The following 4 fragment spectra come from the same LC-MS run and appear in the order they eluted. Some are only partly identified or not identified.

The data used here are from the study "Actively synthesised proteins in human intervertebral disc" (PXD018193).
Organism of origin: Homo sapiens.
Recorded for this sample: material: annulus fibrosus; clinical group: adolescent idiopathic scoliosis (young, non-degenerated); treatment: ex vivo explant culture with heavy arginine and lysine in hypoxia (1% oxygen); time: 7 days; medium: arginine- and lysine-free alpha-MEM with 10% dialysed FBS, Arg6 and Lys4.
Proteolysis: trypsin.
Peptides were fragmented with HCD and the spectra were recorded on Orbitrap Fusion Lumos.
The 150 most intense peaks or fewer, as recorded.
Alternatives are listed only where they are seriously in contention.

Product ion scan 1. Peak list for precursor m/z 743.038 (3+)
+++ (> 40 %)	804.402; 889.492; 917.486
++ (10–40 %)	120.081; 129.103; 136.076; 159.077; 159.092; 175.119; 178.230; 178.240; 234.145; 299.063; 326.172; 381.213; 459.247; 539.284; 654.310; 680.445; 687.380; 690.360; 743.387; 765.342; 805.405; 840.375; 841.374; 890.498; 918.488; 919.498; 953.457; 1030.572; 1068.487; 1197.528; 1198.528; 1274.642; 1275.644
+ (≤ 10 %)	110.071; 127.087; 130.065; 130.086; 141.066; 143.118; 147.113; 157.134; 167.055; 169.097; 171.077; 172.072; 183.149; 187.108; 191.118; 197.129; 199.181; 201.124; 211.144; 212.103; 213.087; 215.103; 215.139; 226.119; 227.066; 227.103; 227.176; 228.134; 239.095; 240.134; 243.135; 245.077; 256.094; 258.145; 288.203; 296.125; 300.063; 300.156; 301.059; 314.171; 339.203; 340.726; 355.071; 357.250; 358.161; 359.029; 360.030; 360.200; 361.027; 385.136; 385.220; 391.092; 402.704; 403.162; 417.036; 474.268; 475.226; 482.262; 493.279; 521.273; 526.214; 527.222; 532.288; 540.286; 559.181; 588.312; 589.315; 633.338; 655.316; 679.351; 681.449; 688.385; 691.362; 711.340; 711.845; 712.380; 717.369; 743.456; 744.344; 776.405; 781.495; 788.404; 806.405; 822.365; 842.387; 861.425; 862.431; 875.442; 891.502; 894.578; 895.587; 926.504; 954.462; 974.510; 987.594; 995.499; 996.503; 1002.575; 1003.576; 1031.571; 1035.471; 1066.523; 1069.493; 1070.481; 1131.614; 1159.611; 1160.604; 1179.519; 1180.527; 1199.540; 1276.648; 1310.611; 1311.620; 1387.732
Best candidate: RLDFTGNLIEDIE(cam)DGTFSK (likely, 70%); else RLDFTGNLIEDIED(cam)GTFSK (long shot, 5%); else anything else (long shot, 25%)
Localization is not certain.
Assigned peaks under the best match: 147.11 is y1 | 234.15 is y2 | 381.21 is y3 | 482.26 is y4 | 539.28 is y5 | 654.31 is y6 | 840.38 is y7 | 953.46 is y8 | 1068.49 is y9 | 1197.53 is y10 | 1310.61 is y11 | 385.22 is b3 | 532.29 is b4 | 633.34 is b5 | 690.36 is b6 | 804.40 is b7 | 402.70 is b7++ | 917.49 is b8 | 459.25 is b8++ | 1030.57 is b9 | 1159.61 is b10 | 1274.64 is b11 | 1387.73 is b12 | 129.10 is y1-H2O | 130.09 is y1-NH3 | 521.27 is y5-H2O | 822.37 is y7-H2O | 1179.52 is y10-H2O | 127.09 is b2-NH3++ | 776.41 is a7 | 889.49 is a8 | 1002.58 is a9 | 1131.61 is a10 | 141.07 is internal TG-H2O | 159.08 is internal TG | 172.07 is internal GN | 199.18 is internal LI-CO | 215.14 is internal IE-CO | 227.07 is internal ED-H2O | 227.18 is internal LI | 228.13 is internal NL | 243.14 is internal IE | 245.08 is internal ED | 300.16 is internal IE(cam) | 358.16 is internal IED | 120.08 is imm. F | 540.29 is y5 13C | 655.32 is y6 13C | 691.36 is b6 13C | 805.41 is b7 13C | 806.41 is b7 13C2 | 841.37 is y7 13C | 890.50 is a8 13C | 891.50 is a8 13C2 | 918.49 is b8 13C | 919.50 is b8 13C2 | 954.46 is y8 13C | 1003.58 is a9 13C | 1031.57 is b9 13C | 1069.49 is y9 13C | 1160.60 is b10 13C | 1180.53 is y10-H2O 13C | 1198.53 is y10 13C | 1199.54 is y10 13C2 | 1275.64 is b11 13C | 1276.65 is b11 13C2 | 1311.62 is y11 13C

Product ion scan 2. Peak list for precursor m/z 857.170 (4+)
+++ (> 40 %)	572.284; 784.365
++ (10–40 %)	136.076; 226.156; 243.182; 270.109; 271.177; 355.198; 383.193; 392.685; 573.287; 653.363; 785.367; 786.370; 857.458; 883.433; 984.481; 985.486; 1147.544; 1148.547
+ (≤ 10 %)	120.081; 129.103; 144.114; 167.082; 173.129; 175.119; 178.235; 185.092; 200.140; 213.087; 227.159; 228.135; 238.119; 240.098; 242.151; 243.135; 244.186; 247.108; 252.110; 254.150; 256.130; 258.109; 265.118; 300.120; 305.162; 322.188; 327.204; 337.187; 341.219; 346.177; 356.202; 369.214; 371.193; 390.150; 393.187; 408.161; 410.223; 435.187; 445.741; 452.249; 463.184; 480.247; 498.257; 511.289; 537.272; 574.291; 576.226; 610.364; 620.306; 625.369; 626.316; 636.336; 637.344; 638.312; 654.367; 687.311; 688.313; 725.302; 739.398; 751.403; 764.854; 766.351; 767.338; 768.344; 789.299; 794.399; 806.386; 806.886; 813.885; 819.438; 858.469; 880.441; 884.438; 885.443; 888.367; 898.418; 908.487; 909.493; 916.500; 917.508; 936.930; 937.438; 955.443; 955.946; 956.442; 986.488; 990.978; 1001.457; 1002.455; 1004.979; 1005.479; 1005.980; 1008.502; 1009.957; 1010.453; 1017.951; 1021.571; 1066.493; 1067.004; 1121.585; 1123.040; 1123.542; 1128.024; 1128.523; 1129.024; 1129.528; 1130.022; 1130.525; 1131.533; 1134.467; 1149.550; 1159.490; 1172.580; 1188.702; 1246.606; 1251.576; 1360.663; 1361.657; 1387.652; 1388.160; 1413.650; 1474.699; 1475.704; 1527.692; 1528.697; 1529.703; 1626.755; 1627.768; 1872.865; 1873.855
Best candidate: (carb)-KVPDGLPSALEQLYMEHNNVYTVPDSYFR (very likely, 85%); else anything else (long shot, 15%)
Assigned peaks: 175.12 is y1 | 322.19 is y2 | 572.28 is y4 | 687.31 is y5 | 784.37 is y6 | 392.69 is y6++ | 883.43 is y7 | 984.48 is y8 | 1147.54 is y9 | 1246.61 is y10 | 1360.66 is y11 | 1474.70 is y12 | 806.39 is y13++ | 1017.95 is y16++ | 271.18 is b2 | 653.36 is b6 | 908.49 is b9 | 1021.57 is b10 | 511.29 is b10++ | 305.16 is y2-NH3 | 766.35 is y6-H2O | 767.34 is y6-NH3 | 1129.53 is y9-H2O | 254.15 is b2-NH3 | 636.34 is b6-NH3 | 819.44 is b8-H2O | 410.22 is b8-H2O++ | 445.74 is b9-H2O++ | 144.11 is a1 | 243.18 is a2 | 625.37 is a6 | 167.08 is internal PS-H2O | 185.09 is internal PS | 213.09 is internal PD | 238.12 is internal PSA-H2O | 240.10 is internal EQ-H2O | 242.15 is internal QL | 243.14 is internal LE | 247.11 is internal YT-H2O | 252.11 is internal HN | 256.13 is internal PSA | 258.11 is internal EQ | 265.12 is internal YT | 270.11 is internal PDG | 300.12 is internal PDS | 355.20 is internal GLPS | 369.21 is internal LPSA | 371.19 is internal LEQ | 383.19 is internal PDGL | 463.18 is internal PDSY | 480.25 is internal PDGLP | 498.26 is internal PSALE | 626.32 is internal PSALEQ | 120.08 is imm. F | 136.08 is imm. Y | 244.19 is a2 13C | 356.20 is internal GLPS 13C | 393.19 is y6++ 13C | 573.29 is y4 13C | 574.29 is y4 13C2 | 637.34 is b6-NH3 13C | 654.37 is b6 13C | 688.31 is y5 13C | 768.34 is y6-NH3 13C | 785.37 is y6 13C | 786.37 is y6 13C2 | 806.89 is y13++ 13C | 884.44 is y7 13C | 885.44 is y7 13C2 | 909.49 is b9 13C | 985.49 is y8 13C | 986.49 is y8 13C2 | 1130.53 is y9-H2O 13C | 1131.53 is y9-H2O 13C2 | 1148.55 is y9 13C | 1149.55 is y9 13C2 | 1361.66 is y11 13C | 1475.70 is y12 13C

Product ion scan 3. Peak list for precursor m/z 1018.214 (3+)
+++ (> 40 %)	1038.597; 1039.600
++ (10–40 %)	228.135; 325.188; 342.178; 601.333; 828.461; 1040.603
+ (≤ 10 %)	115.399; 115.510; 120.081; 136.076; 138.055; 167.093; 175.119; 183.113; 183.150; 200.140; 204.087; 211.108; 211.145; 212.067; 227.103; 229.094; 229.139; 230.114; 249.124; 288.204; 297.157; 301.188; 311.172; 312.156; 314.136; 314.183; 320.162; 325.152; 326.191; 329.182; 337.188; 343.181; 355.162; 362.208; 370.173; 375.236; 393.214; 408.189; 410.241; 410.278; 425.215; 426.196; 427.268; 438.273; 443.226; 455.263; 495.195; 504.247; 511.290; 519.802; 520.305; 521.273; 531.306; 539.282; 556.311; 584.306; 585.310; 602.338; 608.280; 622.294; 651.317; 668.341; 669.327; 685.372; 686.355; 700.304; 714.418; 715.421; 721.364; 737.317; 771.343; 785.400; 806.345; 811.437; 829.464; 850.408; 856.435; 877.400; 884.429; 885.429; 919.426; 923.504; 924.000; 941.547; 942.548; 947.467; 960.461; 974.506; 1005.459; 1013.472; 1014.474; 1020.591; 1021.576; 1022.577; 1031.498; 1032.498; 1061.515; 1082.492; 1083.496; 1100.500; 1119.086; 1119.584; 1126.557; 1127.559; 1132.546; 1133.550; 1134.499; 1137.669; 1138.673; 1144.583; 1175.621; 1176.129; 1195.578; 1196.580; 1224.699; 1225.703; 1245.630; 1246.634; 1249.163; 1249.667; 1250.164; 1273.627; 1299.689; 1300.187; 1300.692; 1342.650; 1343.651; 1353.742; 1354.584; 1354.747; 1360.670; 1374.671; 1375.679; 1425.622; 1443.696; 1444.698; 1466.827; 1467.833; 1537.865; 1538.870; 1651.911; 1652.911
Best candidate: LNNLTFLYLDH(cam)NALESVPLNLPESLR (very likely, 85%); else anything else (long shot, 15%)
Assigned peaks: 175.12 is y1 | 288.20 is y2 | 375.24 is y3 | 601.33 is y5 | 714.42 is y6 | 828.46 is y7 | 941.55 is y8 | 1038.60 is y9 | 519.80 is y9++ | 1137.67 is y10 | 1224.70 is y11 | 1353.74 is y12 | 1466.83 is y13 | 1537.87 is y14 | 1651.91 is y15 | 923.50 is y16++ | 1119.09 is y19++ | 1175.62 is y20++ | 1249.16 is y21++ | 1299.69 is y22++ | 228.14 is b2 | 342.18 is b3 | 455.26 is b4 | 556.31 is b5 | 584.31 is y5-NH3 | 811.44 is y7-NH3 | 1020.59 is y9-H2O | 1021.58 is y9-NH3 | 511.29 is y9-NH3++ | 211.11 is b2-NH3 | 325.15 is b3-NH3 | 539.28 is b5-NH3 | 685.37 is b6-H2O | 686.36 is b6-NH3 | 200.14 is a2 | 314.18 is a3 | 427.27 is a4 | 183.15 is internal PL-CO | 211.15 is internal PL | 227.10 is internal PE | 229.09 is internal NN | 249.12 is internal TF | 311.17 is internal NLT-H2O | 314.14 is internal PES | 325.19 is internal PLN | 329.18 is internal NLT | 362.21 is internal LTF | 438.27 is internal PLNL | 443.23 is internal NNLT | 495.20 is internal DH(cam)NA | 120.08 is imm. F | 136.08 is imm. Y | 229.14 is b2 13C | 326.19 is internal PLN 13C | 343.18 is b3 13C | 520.31 is y9++ 13C | 585.31 is y5-NH3 13C | 602.34 is y5 13C | 715.42 is y6 13C | 829.46 is y7 13C | 924.00 is y16++ 13C | 942.55 is y8 13C | 1022.58 is y9-NH3 13C | 1039.60 is y9 13C | 1040.60 is y9 13C2 | 1119.58 is y19++ 13C | 1138.67 is y10 13C | 1176.13 is y20++ 13C | 1225.70 is y11 13C | 1249.67 is y21++ 13C | 1250.16 is y21++ 13C2 | 1300.19 is y22++ 13C | 1300.69 is y22++ 13C2 | 1354.75 is y12 13C | 1467.83 is y13 13C | 1538.87 is y14 13C | 1652.91 is y15 13C

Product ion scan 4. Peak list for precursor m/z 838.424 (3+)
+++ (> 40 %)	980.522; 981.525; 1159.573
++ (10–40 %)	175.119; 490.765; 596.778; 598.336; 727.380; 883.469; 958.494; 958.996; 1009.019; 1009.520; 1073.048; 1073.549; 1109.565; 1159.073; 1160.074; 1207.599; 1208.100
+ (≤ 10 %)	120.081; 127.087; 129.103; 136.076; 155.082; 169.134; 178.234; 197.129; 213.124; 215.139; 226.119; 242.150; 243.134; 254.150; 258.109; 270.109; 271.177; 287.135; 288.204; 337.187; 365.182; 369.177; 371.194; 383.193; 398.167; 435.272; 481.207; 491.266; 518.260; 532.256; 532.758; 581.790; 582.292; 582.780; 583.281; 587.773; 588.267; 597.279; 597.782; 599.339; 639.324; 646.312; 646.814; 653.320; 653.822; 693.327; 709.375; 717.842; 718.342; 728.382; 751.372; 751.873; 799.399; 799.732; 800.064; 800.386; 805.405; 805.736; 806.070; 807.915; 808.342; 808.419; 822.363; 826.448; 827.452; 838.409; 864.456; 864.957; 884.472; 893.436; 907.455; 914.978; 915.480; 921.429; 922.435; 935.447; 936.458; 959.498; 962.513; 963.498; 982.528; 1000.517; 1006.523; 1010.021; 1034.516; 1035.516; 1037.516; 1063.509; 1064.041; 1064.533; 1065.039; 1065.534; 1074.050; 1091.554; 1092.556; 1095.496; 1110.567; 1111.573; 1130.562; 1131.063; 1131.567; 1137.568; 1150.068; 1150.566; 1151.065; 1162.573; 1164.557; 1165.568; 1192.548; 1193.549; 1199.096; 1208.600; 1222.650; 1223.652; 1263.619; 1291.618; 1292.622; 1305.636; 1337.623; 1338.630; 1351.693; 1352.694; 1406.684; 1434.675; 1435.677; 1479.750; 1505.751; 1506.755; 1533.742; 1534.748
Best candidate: no peptide assigned